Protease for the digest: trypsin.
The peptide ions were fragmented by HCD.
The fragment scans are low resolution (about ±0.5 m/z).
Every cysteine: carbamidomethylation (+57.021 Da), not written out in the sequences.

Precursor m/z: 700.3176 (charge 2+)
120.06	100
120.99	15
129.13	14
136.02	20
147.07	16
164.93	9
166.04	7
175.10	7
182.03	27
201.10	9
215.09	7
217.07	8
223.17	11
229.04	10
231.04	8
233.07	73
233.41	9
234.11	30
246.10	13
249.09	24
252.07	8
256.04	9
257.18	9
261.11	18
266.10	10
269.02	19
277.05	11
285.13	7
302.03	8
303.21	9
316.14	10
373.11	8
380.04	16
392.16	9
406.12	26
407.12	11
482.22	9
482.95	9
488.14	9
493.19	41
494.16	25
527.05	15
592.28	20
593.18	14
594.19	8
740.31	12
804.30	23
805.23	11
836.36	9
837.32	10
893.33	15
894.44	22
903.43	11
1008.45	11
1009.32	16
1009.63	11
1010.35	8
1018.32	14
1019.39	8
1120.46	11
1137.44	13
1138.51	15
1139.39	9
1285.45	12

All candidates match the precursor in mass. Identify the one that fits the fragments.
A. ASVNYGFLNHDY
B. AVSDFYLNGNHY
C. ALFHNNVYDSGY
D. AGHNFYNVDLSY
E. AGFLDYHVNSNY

Option D. Matched b and y ions stand at 2 for A, 2 for B, 1 for C, 9 for D and 4 for E.

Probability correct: 99%
Annotation: {"182.03": "y1", "269.02": "y2", "129.13": "b2", "266.10": "b3", "380.04": "b4", "527.05": "b5", "804.30": "b7", "903.43": "b8", "1018.32": "b9", "252.07": "y2-NH3", "120.06": "imm(F)", "136.02": "imm(Y)", "805.23": "b7 iso1", "1019.39": "b9 iso1"}